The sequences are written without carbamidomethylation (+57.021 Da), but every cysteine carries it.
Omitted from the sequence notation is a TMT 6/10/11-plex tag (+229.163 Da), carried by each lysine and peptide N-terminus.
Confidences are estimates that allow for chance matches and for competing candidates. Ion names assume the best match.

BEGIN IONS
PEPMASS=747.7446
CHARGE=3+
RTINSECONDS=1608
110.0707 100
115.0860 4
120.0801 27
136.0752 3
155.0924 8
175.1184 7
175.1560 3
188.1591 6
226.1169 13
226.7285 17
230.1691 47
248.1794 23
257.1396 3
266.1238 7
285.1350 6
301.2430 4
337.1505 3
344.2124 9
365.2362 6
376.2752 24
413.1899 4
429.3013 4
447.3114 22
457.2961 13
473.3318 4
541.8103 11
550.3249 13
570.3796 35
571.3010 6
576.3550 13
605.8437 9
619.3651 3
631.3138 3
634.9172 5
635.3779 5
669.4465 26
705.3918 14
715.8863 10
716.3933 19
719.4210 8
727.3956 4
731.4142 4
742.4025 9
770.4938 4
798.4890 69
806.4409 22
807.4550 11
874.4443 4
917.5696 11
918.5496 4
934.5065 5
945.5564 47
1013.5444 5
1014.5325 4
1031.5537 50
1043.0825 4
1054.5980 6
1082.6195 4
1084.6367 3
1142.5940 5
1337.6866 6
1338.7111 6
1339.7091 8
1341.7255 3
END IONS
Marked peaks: immonium H 110.0707 | immonium F 120.0801 | int QP 226.1169 | cleaved tag 230.1691 | int FH-28 257.1396 | int HQ 266.1238 | int FH 285.1350 | b1 344.2124 | y1 376.2752 | int FHQ 413.1899 | a2 429.3013 | y2 447.3114 | b2 457.2961 | b7^2+ 541.8103 | b3 570.3796 | y8-18^2+ 571.3010 | y3 576.3550 | b8^2+ 605.8437 | b4 669.4465 | y4 705.3918 | a5 770.4938 | b5 798.4890 | y5 806.4409 | y5 M+1 807.4550 | a6 917.5696 | y6 934.5065 | b6 945.5564 | y7-18 1013.5444 | y7-17 1014.5325 | y7 1031.5537 | b7 1082.6195 | y8-17 1142.5940
Candidate: NLLVEFHQPQTEEAK, 0.99
PTMs: only the fixed ones
Error: -3.9 ppm
Intensity explained: 75%
Cleavages seen: 14 of 14
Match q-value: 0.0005

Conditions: The sample comes from Arabidopsis thaliana. For digestion, trypsin was used. Precursors were fragmented using HCD; instrument: Q Exactive.